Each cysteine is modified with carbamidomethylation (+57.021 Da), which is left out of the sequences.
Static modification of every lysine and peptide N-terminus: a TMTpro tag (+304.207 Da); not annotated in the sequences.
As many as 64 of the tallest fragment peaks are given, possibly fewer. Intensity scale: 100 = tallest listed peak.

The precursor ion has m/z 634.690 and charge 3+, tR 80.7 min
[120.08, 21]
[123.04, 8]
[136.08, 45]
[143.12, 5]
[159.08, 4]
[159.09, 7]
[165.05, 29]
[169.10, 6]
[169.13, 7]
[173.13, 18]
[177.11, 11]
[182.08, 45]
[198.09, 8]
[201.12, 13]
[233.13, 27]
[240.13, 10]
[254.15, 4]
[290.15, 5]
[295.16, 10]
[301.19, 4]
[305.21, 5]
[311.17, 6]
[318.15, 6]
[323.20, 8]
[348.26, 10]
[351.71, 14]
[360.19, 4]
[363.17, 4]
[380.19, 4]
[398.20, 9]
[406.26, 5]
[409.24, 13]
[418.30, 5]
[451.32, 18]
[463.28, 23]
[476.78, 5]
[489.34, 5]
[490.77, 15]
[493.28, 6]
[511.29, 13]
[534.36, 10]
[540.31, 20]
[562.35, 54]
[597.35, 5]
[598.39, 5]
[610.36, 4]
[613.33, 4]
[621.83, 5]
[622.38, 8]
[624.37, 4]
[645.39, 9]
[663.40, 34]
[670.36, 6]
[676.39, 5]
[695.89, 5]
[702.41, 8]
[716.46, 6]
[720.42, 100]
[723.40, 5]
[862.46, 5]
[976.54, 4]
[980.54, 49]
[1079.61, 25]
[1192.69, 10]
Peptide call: TGVTGPYVLGTGLSLY (prob. 99%)
PTMs: only the fixed ones | Elemental formula: C82[13C]7H141N17[15N]2O26 | Theoretical neutral mass: 1901.0471 Da | Matched intensity: 56% | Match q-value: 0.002 | Precursor neutral mass: 1901.048 Da | Order not shown by the fragments: P6-Y7, G10-S14
Ions assigned: 136.08: Imm-Y, 159.08: internal-TG, 173.13: internal-VT-CO, 182.08: y1, 201.12: internal-VT, 295.16: y2, 305.21: cleaved tag, 318.15: internal-GPY, 360.19: internal-PYV, 406.26: b1, 463.28: b2, 534.36: a3, 562.35: b3, 645.39: b4-H2O, 663.40: b4, 702.41: b5-H2O, 720.42: b5, 980.54: b7, 1079.61: b8, 1192.69: b9

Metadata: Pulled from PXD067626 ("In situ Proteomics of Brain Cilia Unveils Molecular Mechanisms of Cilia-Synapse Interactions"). The sample comes from Mus musculus. Experimental condition: extract: streptavidin-enriched biotinylated proteins; fraction: fraction 9. The digest was prepared with trypsin. Which fragmentation method? HCD.